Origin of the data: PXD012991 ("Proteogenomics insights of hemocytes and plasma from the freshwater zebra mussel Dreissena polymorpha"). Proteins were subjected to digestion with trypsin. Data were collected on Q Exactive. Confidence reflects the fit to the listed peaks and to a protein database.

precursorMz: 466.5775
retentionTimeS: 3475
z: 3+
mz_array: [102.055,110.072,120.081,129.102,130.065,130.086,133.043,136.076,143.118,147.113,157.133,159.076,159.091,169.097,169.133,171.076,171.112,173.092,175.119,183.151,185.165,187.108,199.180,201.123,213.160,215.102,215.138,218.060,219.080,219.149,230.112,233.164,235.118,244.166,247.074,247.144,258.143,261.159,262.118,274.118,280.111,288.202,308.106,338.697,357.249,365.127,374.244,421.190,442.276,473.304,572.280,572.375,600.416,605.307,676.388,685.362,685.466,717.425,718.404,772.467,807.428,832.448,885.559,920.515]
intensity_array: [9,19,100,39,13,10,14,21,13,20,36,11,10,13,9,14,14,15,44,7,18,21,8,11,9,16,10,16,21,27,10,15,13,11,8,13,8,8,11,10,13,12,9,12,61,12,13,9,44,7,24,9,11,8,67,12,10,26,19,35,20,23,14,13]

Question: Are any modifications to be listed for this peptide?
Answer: Yes. Modification entry: carbamidomethylation on C3.

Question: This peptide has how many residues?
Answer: 12 residues.

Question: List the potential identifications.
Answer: IGC[+57.0215]FLMPHPGLR
How sure: confident, 99%
Competing matches: n/a

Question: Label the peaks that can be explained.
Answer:
| m/z | ion |
|---|---|
| 175.119 | y(1) |
| 288.202 | y(2) |
| 442.276 | y(4) |
| 676.388 | y(6) |
| 338.697 | y(6)++ |
| 807.428 | y(7) |
| 920.515 | y(8) |
| 171.112 | b(2) |
| 143.118 | a(2) |
| 365.127 | GC[+57.0215]F internal |
| 421.190 | C[+57.0215]FL internal |
| 110.072 | H immonium |
| 120.081 | F immonium |
| 133.043 | C(cam) immonium |

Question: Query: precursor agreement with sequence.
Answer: Using the theoretical m/z of 466.5775, one obtains an error of -0.1 ppm.

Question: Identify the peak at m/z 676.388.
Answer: The signal at m/z 676.388 is annotated y(6): the last 6 residues (PHPGLR), charge 1+.

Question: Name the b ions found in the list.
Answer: b2.

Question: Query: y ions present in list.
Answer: y1, y2, y4, y6, y7 and y8.